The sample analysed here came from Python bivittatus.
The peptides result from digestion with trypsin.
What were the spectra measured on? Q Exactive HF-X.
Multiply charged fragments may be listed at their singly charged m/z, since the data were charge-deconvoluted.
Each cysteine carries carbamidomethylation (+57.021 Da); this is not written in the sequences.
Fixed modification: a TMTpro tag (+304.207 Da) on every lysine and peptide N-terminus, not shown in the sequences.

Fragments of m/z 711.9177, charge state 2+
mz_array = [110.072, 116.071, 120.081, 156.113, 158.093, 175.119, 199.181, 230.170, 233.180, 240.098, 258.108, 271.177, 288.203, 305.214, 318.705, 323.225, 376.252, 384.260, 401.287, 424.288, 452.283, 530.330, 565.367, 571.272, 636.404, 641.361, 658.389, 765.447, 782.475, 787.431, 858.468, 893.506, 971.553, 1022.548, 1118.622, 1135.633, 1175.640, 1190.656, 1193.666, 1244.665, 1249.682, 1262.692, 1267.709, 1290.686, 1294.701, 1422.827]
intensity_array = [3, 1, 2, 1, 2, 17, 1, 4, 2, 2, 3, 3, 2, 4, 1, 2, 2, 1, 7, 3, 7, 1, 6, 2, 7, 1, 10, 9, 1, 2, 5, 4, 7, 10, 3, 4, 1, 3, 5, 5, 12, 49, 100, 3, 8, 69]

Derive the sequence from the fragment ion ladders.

The 2+ precursor at m/z 711.9177 corresponds to a neutral mass of 1421.821 Da.

y ions read from the C-terminal end; the starting point is water plus a proton (19.018):
y1 175.119: +156.101 = R
y2 288.203: +113.084 = L/I
y3 401.287: +113.084 = L/I
y4 530.330: +129.043 = E
y5 658.389: +128.059 = Q
y6 787.431: +129.042 = E
y7 858.468: +71.037 = A
y8 971.553: +113.085 = L/I
Remaining mass between the last y ion and MH+: 451.28 = F with the terminal +304.21

The b ladder begins at 1.007 (a proton) and is read from the N-terminus:
b1 452.283: +451.276 = F with the terminal +304.21
b2 565.367: +113.084 = L/I
b3 636.404: +71.037 = A
b4 765.447: +129.043 = E
b5 893.506: +128.059 = Q
b6 1022.548: +129.042 = E
b7 1135.633: +113.085 = L/I
The last b ion falls 269.18 short of MH+ minus water, which corresponds to maybe L/I + R; order not shown

FLAEQELIR is the matched peptide, and its calculated mass is 1421.820 Da. The steps do not tell L from I, so the letters chosen there are not shown by the ladders.

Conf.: 0.99
Ion assignments:
  175.119 y1
  288.203 y2
  401.287 y3
  530.330 y4
  658.389 y5
  787.431 y6
  858.468 y7
  971.553 y8
  452.283 b1
  565.367 b2
  636.404 b3
  765.447 b4
  893.506 b5
  1022.548 b6
  1135.633 b7
  158.093 y1-NH3
  271.177 y2-NH3
  384.260 y3-NH3
  641.361 y5-NH3
  424.288 a1
  1422.827 prec
  120.081 F immonium
  305.214 intact tag